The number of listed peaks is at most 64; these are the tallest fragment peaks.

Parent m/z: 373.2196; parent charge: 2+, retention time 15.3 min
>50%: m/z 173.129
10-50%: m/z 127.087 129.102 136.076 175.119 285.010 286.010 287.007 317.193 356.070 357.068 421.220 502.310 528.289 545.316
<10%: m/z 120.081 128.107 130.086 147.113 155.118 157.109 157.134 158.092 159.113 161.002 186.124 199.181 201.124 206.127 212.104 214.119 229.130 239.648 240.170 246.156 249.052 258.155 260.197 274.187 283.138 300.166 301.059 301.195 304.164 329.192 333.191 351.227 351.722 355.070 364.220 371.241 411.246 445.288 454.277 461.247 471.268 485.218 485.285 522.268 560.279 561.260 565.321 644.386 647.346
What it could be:
#1 TVGK[+43.0058]AAR: moderate
#2 [+43.0058]-TVGKAAR: very low
Observed mass: 744.425 Da
Annotation (first sequence): [(173.129, "a2"), (175.119, "y1"), (545.316, "y5"), (528.289, "y5-NH3"), (317.193, "y3"), (201.124, "b2"), (158.092, "y1-NH3"), (300.166, "y3-NH3"), (246.156, "y2"), (229.130, "y2-NH3"), (471.268, "y4-NH3"), (157.109, "y1-H2O"), (644.386, "y6")]

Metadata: The peptides result from digestion with trypsin.